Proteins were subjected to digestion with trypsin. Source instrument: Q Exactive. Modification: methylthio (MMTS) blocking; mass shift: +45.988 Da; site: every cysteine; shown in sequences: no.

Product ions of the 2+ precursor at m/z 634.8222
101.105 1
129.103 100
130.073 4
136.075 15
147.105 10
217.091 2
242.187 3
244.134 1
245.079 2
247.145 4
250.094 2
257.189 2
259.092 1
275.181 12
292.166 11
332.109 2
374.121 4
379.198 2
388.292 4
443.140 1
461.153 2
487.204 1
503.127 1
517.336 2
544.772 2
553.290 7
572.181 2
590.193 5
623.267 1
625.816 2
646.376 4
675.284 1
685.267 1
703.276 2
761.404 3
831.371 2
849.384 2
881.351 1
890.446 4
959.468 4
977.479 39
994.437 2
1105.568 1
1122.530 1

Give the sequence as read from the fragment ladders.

For precursor m/z 634.8222 and charge 2+: neutral mass 1267.630 Da.

With water plus a proton (19.018) as the starting point, the y ladder from the C-terminus reads:
y? 388.292: +369.274 = a gap of unknown composition
y? 517.336: +129.044 = E
y? 646.376: +129.040 = E
y? 761.404: +115.028 = D
y? 890.446: +129.042 = E
y? 977.479: +87.033 = S
y? 1105.568: +128.089 = K
From the last y ion to the whole peptide (MH+): 163.07 = Y

b-ion series, N-terminus onward, starting at 1.007 (a proton):
b2 292.166: +291.159 = maybe K + Y; order not shown
b3 379.198: +87.032 = S
b5 623.267: +244.069 = maybe D + E, or M(+15.99) + P; order not shown
b7 881.351: +258.084 = perhaps E + E
b8 994.437: +113.086 = L/I
b9 1122.530: +128.093 = K
Beyond the last b ion, up to the whole peptide (MH+, less water): 128.10 = K

Calculated mass 1267.630 Da; matched peptide YKSEDEELKK. These steps cannot tell L from I.

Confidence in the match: high
Assignments: y(1)-H2O (129.103) | y(8) (977.479) | imm. Y (136.075) | b(2) (292.166) | y(9)++ (553.290) | y(3) (388.292) | internal EDE (374.121) | y(8)-H2O (959.468) | y(7) (890.446) | y(5) (646.376) | y(6) (761.404) | b(8) (994.437) | internal SEDE (461.153) | b(3) (379.198) | y(4) (517.336) | precursor-H2O++ (625.816) | y(9)-NH3++ (544.772) | internal SED (332.109) | b(7) (881.351) | y(9) (1105.568) | b(5) (623.267) | internal DEEL (487.204) | b(9) (1122.530)